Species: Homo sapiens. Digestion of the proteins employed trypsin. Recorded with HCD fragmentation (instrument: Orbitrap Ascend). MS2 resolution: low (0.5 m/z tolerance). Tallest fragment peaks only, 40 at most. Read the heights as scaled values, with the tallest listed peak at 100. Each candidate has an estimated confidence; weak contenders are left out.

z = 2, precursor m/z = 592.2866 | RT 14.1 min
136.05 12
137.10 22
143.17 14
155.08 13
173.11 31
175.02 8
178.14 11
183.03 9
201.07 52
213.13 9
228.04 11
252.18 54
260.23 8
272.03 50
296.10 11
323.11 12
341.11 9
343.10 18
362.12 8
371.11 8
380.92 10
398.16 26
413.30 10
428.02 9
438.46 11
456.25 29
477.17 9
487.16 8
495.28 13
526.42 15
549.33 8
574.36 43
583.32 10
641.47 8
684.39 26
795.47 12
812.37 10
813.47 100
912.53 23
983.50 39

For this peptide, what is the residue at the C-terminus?
Lysine, i.e. K.

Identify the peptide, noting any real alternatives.
1) AEAVESAQAGDK(+8)	firm

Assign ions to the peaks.
- y(1)-H2O, 137.10
- y(1), 155.08
- a(2), 173.11
- b(2)-H2O, 183.03
- b(2), 201.07
- y(2)-H2O, 252.18
- b(3), 272.03
- a(4) or y(7) 2+, 343.10
- b(4), 371.11
- y(4), 398.16
- y(5), 526.42
- precursor-H2O 2+, 583.32
- b(7)-NH3, 641.47
- y(7), 684.39
- y(8)-H2O, 795.47
- y(8), 813.47
- y(9), 912.53
- y(10), 983.50

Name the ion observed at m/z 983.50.
The identity of the m/z 983.50 peak is y(10): the last 10 residues (AVESAQAGDK), charge 1+.

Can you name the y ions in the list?
y1, y4, y5, y7, y8, y9 and y10.

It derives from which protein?
DNA replication licensing factor MCM6 (MCM6, Q14566), residues 230 to 241.